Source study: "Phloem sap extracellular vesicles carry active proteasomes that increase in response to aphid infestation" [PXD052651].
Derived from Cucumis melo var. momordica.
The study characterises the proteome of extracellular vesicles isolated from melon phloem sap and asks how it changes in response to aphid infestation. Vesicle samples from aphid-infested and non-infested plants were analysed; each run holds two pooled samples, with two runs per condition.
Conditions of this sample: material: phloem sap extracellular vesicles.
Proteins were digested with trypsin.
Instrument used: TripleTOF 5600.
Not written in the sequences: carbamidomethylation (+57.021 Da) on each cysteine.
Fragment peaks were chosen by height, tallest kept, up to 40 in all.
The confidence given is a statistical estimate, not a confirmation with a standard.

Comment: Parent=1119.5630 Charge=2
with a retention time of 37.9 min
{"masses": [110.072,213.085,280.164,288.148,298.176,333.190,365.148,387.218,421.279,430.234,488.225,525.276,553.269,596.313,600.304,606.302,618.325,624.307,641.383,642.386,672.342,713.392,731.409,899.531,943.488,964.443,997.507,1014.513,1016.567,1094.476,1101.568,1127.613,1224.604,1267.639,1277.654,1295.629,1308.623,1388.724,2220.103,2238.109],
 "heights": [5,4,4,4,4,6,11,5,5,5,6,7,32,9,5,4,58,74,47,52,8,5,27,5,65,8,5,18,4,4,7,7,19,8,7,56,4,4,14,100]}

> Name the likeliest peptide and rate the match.
HGSTGLAPENFLAPDIPSTWK, probability 0.99

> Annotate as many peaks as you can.
110.072 [imm(H)]; 213.085 [int(PD)]; 280.164 [int(IPS-H2O)]; 298.176 [int(IPS)]; 333.190 [y2]; 525.276 [a6]; 553.269 [b6]; 596.313 [a7]; 600.304 [y5-H2O]; 606.302 [b7-H2O]; 618.325 [y5]; 624.307 [b7]; 713.392 [y6-H2O]; 731.409 [y6]; 943.488 [y8]; 964.443 [b10]; 997.507 [y9-NH3]; 1014.513 [y9]; 1094.476 [b11-NH3]; 1127.613 [y10]; 1224.604 [b12]; 1267.639 [a13]; 1295.629 [b13]; 1388.724 [y12]; 2238.109 [precursor]

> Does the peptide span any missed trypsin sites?
Zero missed sites.

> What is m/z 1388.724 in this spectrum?
m/z 1388.724 is labelled y12, which refers to the last 12 residues (NFLAPDIPSTWK), charge 1+.